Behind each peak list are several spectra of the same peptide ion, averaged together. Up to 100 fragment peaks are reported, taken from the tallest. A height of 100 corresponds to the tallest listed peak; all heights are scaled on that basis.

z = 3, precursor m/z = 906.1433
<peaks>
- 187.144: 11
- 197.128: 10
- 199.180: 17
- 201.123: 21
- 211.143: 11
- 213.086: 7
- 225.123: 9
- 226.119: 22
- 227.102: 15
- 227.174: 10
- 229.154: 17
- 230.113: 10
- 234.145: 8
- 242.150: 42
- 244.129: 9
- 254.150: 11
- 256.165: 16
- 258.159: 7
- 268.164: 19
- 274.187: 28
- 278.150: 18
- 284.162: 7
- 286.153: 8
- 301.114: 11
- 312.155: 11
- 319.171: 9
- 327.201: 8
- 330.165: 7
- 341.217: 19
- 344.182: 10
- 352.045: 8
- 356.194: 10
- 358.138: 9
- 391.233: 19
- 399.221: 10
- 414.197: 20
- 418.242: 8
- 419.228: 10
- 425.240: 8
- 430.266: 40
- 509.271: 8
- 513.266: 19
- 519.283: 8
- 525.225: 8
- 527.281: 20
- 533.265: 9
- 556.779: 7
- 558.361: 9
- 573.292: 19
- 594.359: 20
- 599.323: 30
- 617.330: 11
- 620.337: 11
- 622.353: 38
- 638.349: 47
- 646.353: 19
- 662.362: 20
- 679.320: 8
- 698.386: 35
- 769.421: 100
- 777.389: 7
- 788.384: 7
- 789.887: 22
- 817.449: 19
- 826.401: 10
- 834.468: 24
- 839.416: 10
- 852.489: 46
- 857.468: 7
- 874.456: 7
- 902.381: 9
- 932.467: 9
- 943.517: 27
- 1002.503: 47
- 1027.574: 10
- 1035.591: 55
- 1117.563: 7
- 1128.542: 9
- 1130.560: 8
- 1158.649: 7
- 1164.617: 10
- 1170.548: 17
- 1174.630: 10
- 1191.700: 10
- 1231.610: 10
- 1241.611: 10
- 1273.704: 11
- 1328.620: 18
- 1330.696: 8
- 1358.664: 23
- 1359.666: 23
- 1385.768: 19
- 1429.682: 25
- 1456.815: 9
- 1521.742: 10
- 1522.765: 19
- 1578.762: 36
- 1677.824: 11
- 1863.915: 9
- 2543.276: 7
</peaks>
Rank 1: LTGFLNNITLGELVNN[Deamidated]QEVLDVSGR - 0.85 or LTGFLNNITLGELVN[Deamidated]NQEVLDVSGR - 0.05
PTMs: deamidation on N16
Chemical formula: C118H194N32O41
Monoisotopic mass: 2715.4079 Da
Explained intensity: 12%
From protein: HTH-type transcriptional regulator IscR (iscR, P0AGK8)
Explained peaks (first sequence): {"a2": 187.144, "b2-H2O": 197.128, "b3-H2O": 254.150, "y3": 319.171, "a4": 391.233, "y4": 418.242, "b4": 419.228, "y5": 533.265, "b6": 646.353, "y8-NH3": 857.468, "y8": 874.456, "y9": 1002.503, "y10": 1117.563, "y11": 1231.610, "b12": 1273.704, "y12": 1330.696}

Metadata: Organism of origin: Escherichia coli. Fragmentation method: HCD.